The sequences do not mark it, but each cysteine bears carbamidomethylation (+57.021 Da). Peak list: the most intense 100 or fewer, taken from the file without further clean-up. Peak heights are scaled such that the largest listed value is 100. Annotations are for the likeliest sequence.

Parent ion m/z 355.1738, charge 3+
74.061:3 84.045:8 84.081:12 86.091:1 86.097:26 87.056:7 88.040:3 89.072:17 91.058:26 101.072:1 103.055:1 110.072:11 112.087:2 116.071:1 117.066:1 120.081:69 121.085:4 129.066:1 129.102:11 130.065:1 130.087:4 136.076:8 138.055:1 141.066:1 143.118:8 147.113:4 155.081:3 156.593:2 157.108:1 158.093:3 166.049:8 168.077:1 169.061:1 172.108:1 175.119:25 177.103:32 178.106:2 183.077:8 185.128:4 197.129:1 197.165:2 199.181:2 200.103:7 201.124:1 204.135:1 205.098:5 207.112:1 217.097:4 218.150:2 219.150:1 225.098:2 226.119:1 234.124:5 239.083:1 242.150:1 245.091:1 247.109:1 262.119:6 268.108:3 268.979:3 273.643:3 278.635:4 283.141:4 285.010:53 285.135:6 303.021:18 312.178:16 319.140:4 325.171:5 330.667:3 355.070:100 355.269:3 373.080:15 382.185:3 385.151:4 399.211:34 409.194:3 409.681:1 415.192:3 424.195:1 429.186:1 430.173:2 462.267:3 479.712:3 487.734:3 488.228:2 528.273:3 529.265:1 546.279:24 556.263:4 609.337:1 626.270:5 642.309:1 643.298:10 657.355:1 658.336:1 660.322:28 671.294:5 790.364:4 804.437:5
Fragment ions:
mz,ion
175.119,y_1 +R
312.178,y_2 +H
156.593,y_2²⁺
399.211,y_3 +S
546.279,y_4 +F
273.643,y_4²⁺
660.322,y_5 +N
330.667,y_5²⁺
200.103,b_2 +AQ
157.108,y_1-H2O
158.093,y_1-NH3
382.185,y_3-NH3
528.273,y_4-H2O
642.309,y_5-H2O
643.298,y_5-NH3
790.364,y_6-NH3
424.195,y_7-NH3²⁺
487.734,y_8-H2O²⁺
488.228,y_8-NH3²⁺
183.077,b_2-NH3
172.108,a_2
319.140,internal GFN
84.045,imm. Q-NH3
87.056,imm. N
101.072,imm. Q
110.072,imm. H
112.087,imm. R-NH3
120.081,imm. F
121.085,imm. F isotope
Ranked matches:
  AQGFNFSHR, probability 99%
Calculated mass: 1062.4995 Da; Mass error: +0.0 ppm; Matched intensity: 38%; Backbone bonds with an ion: 6 of 8; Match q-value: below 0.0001; From protein: DUF2433 domain-containing protein (BJF96_g2724, A0AA44WQA3); Taxon: Verticillium dahliae; Precursor neutral mass: 1062.500 Da

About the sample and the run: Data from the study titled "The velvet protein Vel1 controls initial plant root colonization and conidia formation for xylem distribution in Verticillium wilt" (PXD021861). The sample was prepared from Verticillium dahliae JR2. Mycelium grown 72 h in potato dextrose medium; lysate GFP-Trap pull-down, glycine elution, chloroform-methanol precipitation, RapiGest, trypsin digestion, StageTip cleanup; nanoLC on PepMap C18 50 cm column, Q Exactive HF, HCD, label-free quantification. Recorded for this sample: strain: JR2; material: mycelium; medium: potato dextrose medium; time: 72 h growth; extract: GFP-Trap affinity pull-down. Protein digestion was performed with trypsin. Source instrument: Q Exactive HF. Fragment peaks have been charge-reduced to 1+ wherever their charge could be determined.